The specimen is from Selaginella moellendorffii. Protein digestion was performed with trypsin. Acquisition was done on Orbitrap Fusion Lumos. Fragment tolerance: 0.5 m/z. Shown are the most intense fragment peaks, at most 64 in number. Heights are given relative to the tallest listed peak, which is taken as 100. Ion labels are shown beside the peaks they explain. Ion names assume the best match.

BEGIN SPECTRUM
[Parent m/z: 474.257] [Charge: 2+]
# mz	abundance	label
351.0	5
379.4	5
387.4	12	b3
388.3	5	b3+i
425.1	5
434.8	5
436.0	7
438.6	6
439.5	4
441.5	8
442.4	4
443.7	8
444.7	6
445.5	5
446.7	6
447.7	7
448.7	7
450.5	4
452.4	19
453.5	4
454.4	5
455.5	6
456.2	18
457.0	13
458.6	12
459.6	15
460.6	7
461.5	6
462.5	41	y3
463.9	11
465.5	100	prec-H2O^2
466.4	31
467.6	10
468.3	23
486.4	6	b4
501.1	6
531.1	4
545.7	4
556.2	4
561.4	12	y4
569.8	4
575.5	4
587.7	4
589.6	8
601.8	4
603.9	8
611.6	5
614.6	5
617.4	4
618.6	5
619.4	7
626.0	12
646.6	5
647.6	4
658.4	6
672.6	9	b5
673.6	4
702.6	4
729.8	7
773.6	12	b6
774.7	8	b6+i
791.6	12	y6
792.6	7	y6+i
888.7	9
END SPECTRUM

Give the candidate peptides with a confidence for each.
RTEVWTR [highly likely, 95%]

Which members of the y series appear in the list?
y3, y4 and y6.

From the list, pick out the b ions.
b3, b4, b5 and b6.

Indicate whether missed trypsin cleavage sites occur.
The number of missed sites is 1: after R1.

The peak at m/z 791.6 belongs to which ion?
It is y6 at m/z 791.6: the last 6 residues (TEVWTR), charge 1+.